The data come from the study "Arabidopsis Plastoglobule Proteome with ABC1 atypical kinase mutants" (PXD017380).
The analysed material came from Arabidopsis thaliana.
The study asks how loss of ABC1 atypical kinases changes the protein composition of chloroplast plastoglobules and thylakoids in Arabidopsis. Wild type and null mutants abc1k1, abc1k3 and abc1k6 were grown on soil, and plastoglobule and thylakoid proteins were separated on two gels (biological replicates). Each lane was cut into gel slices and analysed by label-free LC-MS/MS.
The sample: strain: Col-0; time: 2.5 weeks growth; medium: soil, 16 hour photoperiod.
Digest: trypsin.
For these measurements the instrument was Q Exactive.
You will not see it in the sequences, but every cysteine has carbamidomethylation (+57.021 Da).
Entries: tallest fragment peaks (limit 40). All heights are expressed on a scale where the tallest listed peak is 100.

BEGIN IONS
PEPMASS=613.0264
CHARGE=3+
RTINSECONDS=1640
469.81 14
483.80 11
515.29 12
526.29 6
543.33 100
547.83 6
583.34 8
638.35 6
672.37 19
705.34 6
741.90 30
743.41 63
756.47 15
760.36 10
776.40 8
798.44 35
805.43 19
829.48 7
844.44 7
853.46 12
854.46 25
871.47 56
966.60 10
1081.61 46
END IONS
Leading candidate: KLIGKTDPLQAEPGTIR
ID confidence: 90%
Mods: none | Theoretical neutral mass: 1836.0469 Da | Backbone bonds with an ion: 7 of 16 | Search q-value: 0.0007 | Observed mass: 1836.057 Da | Order taken from the database: K1-L2, G4-D7, P8-L9, P13-R17
Peaks accounted for:
483.80 → b(9)^2
526.29 → y(5)-NH3
543.33 → y(5)
547.83 → b(10)^2
672.37 → y(6)
741.90 → y(14)^2
743.41 → y(7)
756.47 → b(7)
798.44 → y(15)^2
853.46 → y(8)-H2O
871.47 → y(8)
966.60 → b(9)
1081.61 → y(10)